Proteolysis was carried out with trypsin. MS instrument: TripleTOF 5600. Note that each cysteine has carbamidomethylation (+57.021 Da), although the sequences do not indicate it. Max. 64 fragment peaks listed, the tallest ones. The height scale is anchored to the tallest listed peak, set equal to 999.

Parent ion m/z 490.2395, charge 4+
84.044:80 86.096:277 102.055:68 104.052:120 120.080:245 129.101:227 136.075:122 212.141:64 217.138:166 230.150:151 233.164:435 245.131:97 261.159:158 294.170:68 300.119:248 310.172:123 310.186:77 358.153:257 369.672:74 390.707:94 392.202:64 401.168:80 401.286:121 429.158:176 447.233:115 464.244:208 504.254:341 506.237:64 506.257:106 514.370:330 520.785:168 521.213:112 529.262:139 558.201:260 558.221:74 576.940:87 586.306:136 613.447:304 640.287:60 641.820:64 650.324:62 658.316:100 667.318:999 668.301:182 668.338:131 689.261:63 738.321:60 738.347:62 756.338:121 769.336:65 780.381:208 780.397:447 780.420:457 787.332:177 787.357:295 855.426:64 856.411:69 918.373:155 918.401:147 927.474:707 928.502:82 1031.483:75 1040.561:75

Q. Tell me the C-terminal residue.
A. K, that is, lysine.

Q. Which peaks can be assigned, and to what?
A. y2+ +YK at 310.172, y3+ +H at 447.233, y4+ +G at 504.254, y5+ +Y at 667.318, y6+ +I at 780.397, y6++ at 390.707, y7+ +F at 927.474, y7++ at 464.244, y8+ +L at 1040.561, y8++ at 520.785, y9++ +M at 586.306, y14+++ at 576.940, b2+ +TK at 230.150, b5+ +PSD at 529.262, b6+ +E at 658.316, b7+ +E at 787.357, b8+ +M at 918.401, b9+ +L at 1031.483, y1-H2O+ at 129.101, y10-H2O++ at 641.820, b2-H2O+ at 212.141, b6-H2O+ at 640.287, b7-H2O+ at 769.336, int(ML-CO) at 217.138, int(LF-CO) at 233.164, int(ML) at 245.131, int(LF) at 261.159, int(PSD) at 300.119, int(YGH) at 358.153, int(MLF) at 392.202, int(YGHY) at 521.213, Imm-E-H2O at 84.044, Imm-L/I at 86.096, Imm-E at 102.055, Imm-M at 104.052, Imm-F at 120.080, Imm-Y at 136.075

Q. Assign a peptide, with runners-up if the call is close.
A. {"TKPSDEEMLFIYGHYK": 0.99}

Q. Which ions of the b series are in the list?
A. b2, b5, b6, b7, b8 and b9.